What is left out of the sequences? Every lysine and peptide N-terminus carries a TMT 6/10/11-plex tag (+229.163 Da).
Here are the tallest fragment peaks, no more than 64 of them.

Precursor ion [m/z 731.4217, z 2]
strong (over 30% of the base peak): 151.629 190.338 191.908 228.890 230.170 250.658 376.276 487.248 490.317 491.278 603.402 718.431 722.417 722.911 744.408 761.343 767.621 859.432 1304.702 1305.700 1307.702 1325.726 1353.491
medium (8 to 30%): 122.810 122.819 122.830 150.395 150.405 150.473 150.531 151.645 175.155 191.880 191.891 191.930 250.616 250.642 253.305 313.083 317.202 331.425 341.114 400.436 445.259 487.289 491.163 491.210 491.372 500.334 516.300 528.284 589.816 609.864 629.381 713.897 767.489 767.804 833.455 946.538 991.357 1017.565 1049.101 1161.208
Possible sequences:
- SQALDDLNK | almost certain
Formula: C57[13C]8H110N14[15N]2O21; Calculated monoisotopic mass: 1460.8241 Da; Precursor error: +3.3 ppm; Share of listed intensity explained: 32%; Bond coverage: 8 of 8; Observed mass: 1460.829 Da; Stretches of unproven order: none
Assigned peaks:
230.170  tag ion
317.202  b1
376.276  y1
445.259  b2
490.317  y2
516.300  b3
603.402  y3
629.381  b4
718.431  y4
722.417  prec-H2O²⁺
722.911  prec-NH3²⁺
744.408  b5
833.455  y5
859.432  b6
946.538  y6

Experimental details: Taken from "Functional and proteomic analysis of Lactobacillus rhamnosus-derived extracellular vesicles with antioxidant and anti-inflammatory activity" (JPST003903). Organism of origin: Lacticaseibacillus rhamnosus. Conditions of this sample: strain: BS-Pro-8 (KCTC 15876BP); material: bacterial vesicles (extracellular vesicles and cell-derived vesicles, pooled); method: TMT 6-plex, nano-LC C18, Orbitrap Exploris 480; tmt channels: extracellular vesicles and cell-derived vesicles. Enzyme used for proteolysis: trypsin. The fragments were produced by HCD.